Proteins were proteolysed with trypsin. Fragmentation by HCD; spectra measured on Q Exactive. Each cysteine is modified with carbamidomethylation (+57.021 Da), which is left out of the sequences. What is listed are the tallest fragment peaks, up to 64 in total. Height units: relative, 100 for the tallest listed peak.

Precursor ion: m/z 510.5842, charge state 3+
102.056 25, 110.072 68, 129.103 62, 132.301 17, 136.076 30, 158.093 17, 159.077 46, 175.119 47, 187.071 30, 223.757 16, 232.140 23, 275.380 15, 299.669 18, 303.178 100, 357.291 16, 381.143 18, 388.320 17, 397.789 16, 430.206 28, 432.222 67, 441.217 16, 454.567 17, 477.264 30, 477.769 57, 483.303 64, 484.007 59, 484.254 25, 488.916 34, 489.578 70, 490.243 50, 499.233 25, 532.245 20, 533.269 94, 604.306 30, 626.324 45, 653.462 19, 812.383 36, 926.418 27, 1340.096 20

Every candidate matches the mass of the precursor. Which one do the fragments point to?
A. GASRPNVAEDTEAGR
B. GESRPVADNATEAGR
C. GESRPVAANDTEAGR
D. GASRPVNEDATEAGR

It is B, GESRPVADNATEAGR.

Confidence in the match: firm, 99%
Peak annotations: 175.119 = y_1 +R, 232.140 = y_2 +G, 303.178 = y_3 +A, 432.222 = y_4 +E, 533.269 = y_5 +T, 604.306 = y_6 +A, 187.071 = b_2 +GE, 430.206 = b_4 +SR, 626.324 = b_6 +PV, 812.383 = b_8 +AD, 926.418 = b_9 +N, 499.233 = b_10++ +A, 158.093 = y_1-NH3, 159.077 = a_2, 102.056 = imm. E